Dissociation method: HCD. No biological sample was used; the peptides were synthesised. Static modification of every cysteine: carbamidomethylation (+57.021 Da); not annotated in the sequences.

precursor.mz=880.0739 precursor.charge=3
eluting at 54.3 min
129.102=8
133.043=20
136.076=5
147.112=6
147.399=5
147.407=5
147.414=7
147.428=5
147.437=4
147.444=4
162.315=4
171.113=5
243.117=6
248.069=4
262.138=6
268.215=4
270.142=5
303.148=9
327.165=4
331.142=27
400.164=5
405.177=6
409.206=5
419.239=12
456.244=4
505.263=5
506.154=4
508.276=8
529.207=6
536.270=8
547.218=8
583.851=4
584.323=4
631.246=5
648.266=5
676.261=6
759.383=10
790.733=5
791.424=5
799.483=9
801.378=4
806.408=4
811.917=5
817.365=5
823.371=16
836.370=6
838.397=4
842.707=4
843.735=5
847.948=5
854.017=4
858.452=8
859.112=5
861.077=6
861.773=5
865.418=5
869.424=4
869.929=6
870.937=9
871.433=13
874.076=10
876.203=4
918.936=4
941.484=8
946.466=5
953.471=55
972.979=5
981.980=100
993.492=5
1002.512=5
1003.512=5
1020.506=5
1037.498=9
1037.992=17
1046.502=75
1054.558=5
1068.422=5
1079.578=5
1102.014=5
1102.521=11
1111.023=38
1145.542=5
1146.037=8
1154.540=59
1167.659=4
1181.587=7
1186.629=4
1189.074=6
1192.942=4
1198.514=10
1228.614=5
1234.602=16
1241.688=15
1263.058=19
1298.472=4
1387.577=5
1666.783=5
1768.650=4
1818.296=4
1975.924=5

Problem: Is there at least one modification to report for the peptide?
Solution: The answer is no.

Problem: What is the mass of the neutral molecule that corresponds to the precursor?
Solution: 2637.200 Da, obtained as 3 × (m/z − 1.00728).

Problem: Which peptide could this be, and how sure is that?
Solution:
1. LGCSEEGPADEYYIIYRNVFDK [99%]

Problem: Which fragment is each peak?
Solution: {"y1": 147.11, "y2": 262.14, "y3": 409.21, "y4": 508.28, "y7": 941.48, "y8": 1054.56, "y9": 1167.66, "y9++": 584.32, "y12++": 811.92, "y13++": 869.42, "y15++": 953.47, "y16++": 981.98, "y17++": 1046.50, "y18++": 1111.02, "y19++": 1154.54, "y20+++": 823.37, "y21++": 1263.06, "b2": 171.11, "b3": 331.14, "b5": 547.22, "b6": 676.26, "y1-H2O": 129.10, "y16-H2O++": 972.98, "y17-H2O++": 1037.50, "y17-NH3++": 1037.99, "y18-H2O++": 1102.01, "y18-NH3++": 1102.52, "y19-H2O++": 1145.54, "y19-NH3++": 1146.04, "b4-H2O": 400.16, "b5-H2O": 529.21, "a3": 303.15, "a6": 648.27, "p-H2O+++": 874.08, "int. CS": 248.07, "int. CSEE": 506.15, "immonium C(cam)": 133.04, "immonium Y": 136.08, "y13++ isotope": 869.93}